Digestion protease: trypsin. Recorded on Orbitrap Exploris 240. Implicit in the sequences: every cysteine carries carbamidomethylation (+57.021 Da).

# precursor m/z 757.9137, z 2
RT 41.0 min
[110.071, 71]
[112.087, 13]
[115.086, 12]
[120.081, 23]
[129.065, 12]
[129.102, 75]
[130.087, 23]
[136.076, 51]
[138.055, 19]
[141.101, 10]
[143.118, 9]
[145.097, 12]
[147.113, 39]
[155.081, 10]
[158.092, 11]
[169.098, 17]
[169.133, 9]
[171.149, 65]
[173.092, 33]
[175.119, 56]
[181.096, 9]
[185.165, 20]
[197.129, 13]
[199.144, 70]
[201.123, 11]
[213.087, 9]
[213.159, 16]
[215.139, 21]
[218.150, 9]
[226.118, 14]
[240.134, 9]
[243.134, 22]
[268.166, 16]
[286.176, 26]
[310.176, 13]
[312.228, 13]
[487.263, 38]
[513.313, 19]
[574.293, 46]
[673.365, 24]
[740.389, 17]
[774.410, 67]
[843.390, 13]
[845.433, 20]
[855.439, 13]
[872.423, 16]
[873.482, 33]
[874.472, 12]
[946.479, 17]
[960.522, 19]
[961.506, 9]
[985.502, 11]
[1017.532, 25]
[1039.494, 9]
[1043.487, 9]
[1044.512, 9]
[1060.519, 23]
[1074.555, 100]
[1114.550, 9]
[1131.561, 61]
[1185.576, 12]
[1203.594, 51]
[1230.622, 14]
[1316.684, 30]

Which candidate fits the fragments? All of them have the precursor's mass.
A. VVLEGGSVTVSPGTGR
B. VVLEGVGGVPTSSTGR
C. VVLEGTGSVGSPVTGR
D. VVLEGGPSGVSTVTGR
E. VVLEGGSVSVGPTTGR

Choose A, VVLEGGSVTVSPGTGR.

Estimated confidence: confident
Peak annotations:
- y1 +R, 175.12
- y5, 487.26
- y6 +S, 574.29
- y7 +V, 673.37
- y8 +T, 774.41
- y9 +V, 873.48
- y11 +GS, 1017.53
- y12 +G, 1074.56
- y13 +E, 1203.59
- y14 +L, 1316.68
- b2 +VV, 199.14
- b3 +L, 312.23
- y1-NH3, 158.09
- y13-H2O, 1185.58
- a2, 171.15
- int(PG), 155.08
- int(VL-CO), 185.17
- int(VT), 201.12
- int(VL), 213.16
- int(LE-CO), 215.14
- int(LE), 243.13
- imm. R-NH3, 112.09